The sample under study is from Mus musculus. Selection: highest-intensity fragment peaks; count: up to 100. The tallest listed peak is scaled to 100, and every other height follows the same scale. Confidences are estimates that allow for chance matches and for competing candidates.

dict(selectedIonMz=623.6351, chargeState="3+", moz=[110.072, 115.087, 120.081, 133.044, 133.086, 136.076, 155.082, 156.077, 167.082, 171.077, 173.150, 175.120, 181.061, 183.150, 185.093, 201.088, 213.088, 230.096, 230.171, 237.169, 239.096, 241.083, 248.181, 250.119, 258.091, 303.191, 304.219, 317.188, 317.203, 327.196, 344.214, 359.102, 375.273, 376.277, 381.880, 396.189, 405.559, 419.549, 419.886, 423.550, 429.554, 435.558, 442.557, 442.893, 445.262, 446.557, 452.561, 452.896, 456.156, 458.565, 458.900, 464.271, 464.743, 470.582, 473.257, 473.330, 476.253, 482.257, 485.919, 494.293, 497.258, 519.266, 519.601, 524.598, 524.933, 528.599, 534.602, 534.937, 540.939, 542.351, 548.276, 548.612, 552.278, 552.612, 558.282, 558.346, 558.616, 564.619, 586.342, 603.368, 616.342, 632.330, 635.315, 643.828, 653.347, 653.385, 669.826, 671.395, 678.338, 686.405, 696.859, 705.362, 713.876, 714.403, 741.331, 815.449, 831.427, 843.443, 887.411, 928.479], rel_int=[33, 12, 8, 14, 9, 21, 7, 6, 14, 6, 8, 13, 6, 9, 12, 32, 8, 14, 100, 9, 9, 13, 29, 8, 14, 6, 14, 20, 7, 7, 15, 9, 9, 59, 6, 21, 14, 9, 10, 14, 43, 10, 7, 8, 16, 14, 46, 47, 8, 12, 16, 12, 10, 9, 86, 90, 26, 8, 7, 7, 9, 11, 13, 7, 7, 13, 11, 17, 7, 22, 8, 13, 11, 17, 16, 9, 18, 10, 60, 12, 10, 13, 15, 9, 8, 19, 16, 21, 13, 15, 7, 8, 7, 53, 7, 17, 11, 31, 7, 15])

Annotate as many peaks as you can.
cleaved tag	230.17
y2	473.33
b2	473.26
b3	586.34
y1	376.28
b4	714.40
b5	843.44
y3-H3PO4	542.35
y4-H3PO4	671.40
a5	815.45
a2	445.26
y6-H3PO4	928.48
b1	344.21
a4	686.41
imm C(cam)	133.04
y5-H3PO4	831.43
y6-H3PO4^2	464.74
y2^2	237.17
a3	558.35

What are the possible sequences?
[TMT6plex]-NELQEPC[Carbamidomethyl]ES[Phospho]PK[TMT6plex] (99%)

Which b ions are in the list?
b1, b2, b3, b4 and b5.